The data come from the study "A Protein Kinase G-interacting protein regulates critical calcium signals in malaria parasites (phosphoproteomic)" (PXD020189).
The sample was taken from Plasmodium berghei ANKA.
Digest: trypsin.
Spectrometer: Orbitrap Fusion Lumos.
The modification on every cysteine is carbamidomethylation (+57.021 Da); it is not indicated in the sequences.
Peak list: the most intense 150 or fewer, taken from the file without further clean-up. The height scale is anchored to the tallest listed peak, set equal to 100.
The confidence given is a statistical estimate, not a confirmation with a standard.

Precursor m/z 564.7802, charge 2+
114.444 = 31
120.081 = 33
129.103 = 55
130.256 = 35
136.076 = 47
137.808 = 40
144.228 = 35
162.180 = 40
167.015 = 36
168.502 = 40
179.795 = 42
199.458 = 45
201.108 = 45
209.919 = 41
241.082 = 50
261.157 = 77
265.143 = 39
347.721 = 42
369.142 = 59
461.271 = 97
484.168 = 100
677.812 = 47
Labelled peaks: 261.157 y2, 461.271 y4, 241.082 b2, 369.142 b3, 484.168 b4, 129.103 y1-18
Best match: (-17.03)-QEQDALSINK (confidence 99%)
Modified residues: cyclisation to pyroglutamate on the N-terminus
Calculated monoisotopic mass: 1127.5459 Da
Share of listed intensity explained: 41%
Bond coverage: 5 of 9
Protein match: DNA polymerase (PBANKA_0613200, A0A509AH41)
Position in protein: 256-265
Organism: Plasmodium berghei